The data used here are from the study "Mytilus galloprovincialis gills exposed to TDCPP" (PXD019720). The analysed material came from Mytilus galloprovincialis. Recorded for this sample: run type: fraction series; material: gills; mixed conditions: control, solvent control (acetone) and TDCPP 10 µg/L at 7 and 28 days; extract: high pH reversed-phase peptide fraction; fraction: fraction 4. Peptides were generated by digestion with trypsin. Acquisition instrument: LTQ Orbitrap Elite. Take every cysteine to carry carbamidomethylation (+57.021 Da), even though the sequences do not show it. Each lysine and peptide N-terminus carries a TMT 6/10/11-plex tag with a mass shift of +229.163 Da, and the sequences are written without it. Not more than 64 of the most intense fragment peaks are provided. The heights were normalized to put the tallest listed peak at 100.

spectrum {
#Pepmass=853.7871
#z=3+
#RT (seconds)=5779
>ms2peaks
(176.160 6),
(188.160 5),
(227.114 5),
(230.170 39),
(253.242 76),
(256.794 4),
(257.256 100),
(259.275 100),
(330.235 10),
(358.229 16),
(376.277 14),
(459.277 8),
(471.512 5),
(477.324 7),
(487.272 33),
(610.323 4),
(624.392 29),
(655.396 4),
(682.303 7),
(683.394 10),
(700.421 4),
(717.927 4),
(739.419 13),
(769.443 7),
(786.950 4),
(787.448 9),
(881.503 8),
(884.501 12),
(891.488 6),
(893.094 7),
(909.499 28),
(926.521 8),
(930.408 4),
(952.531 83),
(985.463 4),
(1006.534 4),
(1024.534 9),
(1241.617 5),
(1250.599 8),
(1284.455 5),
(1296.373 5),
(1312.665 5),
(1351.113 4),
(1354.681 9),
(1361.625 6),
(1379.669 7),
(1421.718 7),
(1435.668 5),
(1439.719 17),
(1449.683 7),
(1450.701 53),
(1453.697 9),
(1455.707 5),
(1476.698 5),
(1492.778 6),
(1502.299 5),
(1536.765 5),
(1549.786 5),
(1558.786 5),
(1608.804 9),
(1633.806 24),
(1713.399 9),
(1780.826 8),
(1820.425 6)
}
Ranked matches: {"QEPVSRPPPTSSN[Deamidated]GGVDFTK": "near certain, 98%"}
Modifications: deamidation on N13
Theoretical neutral mass: 2558.3382 Da
Mass error: +0.5 ppm
Backbone bonds with an ion: 13 of 19
Source protein: Na(+)/H(+) exchange regulatory cofactor NHE-RF1 (MGAL_10B090183, A0A8B6EU84)
Location: 477-496
Organism: Mytilus galloprovincialis
Observed mass: 2558.339 Da
Residues whose order the peaks leave open: P3-V4, S5-R6, P9-T10, G14-V16
Assignments:
- y1, 376.277
- y2, 477.324
- y3, 624.392
- y4, 739.419
- y7, 952.531
- y10, 1241.617
- y12, 1439.719
- y13, 1536.765
- b1, 358.229
- b2, 487.272
- b4, 683.394
- b6, 926.521
- b12, 1492.778
- y12-H2O, 1421.718
- b6-NH3, 909.499
- a1, 330.235
- a2, 459.277
- a4, 655.396
- whole tag, 230.170